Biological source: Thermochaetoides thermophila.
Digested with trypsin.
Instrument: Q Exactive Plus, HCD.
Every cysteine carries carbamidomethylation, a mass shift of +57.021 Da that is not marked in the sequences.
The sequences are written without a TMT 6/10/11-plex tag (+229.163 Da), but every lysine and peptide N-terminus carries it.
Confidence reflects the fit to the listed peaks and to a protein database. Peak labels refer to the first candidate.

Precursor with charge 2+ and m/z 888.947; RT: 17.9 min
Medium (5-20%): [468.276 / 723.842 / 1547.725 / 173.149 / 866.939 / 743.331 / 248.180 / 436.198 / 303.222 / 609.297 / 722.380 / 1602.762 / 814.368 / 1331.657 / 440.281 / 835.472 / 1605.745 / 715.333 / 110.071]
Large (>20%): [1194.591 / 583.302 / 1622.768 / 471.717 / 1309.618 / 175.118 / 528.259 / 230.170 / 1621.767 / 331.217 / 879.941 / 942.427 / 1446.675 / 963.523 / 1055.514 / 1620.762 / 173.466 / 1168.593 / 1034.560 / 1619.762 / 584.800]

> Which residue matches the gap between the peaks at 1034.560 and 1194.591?
The peaks are 160.031 apart, matching cysteine (C) with carbamidomethylation with residue mass 160.031.

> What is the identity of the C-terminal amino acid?
The residue is arginine (R).

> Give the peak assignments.
175.118  y1 +R
609.297  y5
722.380  y6 +L
835.472  y7 +I
963.523  y9 +GA
1034.560  y10 +A
1194.591  y11 +C
1309.618  y12 +D
1446.675  y13 +H
723.842  y13++
331.217  b1 +T
468.276  b2 +H
583.302  b3 +D
743.331  b4 +C
814.368  b5 +A
942.427  b7 +GA
471.717  b7++
1055.514  b8 +I
528.259  b8++
1168.593  b9 +L
584.800  b9++
1331.657  b10 +Y
1602.762  b13 +AAE
715.333  y13-NH3++
303.222  a1
440.281  a2
879.941  p-H2O++
110.071  H immonium
230.170  intact tag

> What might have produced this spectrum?
THDCAGAILYAAER (very high)